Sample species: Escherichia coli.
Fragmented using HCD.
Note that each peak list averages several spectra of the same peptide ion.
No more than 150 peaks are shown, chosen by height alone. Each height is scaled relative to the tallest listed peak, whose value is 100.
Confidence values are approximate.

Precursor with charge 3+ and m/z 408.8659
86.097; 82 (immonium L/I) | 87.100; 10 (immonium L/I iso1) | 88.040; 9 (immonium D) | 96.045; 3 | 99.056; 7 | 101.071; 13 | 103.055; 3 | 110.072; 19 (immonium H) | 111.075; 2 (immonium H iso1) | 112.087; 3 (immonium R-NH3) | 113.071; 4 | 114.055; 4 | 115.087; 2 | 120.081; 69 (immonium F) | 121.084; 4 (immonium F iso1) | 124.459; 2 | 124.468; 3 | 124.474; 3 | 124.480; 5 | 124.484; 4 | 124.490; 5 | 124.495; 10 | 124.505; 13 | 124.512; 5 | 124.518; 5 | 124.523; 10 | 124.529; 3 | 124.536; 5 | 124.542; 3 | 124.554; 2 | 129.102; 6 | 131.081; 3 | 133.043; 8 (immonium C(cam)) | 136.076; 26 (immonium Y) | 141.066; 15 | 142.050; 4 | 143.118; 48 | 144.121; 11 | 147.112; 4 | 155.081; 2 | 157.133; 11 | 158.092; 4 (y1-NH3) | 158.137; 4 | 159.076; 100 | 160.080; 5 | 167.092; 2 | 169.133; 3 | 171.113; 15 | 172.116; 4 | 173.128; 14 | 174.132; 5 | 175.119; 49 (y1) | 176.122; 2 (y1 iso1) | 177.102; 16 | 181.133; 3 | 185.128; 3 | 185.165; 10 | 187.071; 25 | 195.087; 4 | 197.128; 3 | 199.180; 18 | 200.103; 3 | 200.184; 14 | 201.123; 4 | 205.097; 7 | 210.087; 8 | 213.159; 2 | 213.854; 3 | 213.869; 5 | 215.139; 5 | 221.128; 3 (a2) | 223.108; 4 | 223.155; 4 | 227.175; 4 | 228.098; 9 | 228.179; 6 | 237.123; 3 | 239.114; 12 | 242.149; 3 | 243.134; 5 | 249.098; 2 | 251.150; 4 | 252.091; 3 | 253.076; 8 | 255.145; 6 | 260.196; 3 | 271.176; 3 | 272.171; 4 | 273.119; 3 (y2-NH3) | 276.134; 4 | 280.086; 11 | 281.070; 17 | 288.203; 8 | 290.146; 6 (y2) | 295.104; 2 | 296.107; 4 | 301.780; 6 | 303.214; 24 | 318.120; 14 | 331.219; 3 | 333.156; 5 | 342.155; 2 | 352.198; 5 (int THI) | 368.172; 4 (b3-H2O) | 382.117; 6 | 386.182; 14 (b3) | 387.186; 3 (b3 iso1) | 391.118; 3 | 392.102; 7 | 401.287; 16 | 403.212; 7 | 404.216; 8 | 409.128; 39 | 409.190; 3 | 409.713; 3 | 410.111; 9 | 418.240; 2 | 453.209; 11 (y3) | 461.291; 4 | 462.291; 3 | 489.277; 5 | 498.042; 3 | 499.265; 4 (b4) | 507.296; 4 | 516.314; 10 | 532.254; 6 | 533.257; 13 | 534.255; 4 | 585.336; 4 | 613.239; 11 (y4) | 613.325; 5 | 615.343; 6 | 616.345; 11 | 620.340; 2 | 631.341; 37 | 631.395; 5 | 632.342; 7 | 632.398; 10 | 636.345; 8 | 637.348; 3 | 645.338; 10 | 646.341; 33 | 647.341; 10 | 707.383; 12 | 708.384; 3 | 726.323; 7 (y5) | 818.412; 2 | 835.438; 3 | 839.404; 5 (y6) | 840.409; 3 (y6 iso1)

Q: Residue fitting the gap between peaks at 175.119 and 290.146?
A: Here the gap is 115.027, a match for aspartate (D) with its residue mass of 115.027.

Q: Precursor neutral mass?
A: Result 1223.576 Da; calc: (m/z − 1.00728) × 3.

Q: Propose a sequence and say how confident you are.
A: FTHILC[Carbamidomethyl]YDR
Chance of being right: 0.99

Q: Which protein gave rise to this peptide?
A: Phage T7 exclusion protein (pifA, P96329), residues 229 to 237.

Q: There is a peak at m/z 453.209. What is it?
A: m/z 453.209 is due to y3, that is, the last 3 residues (YDR), charge 1+.

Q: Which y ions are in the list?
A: y1, y2, y3, y4, y5 and y6.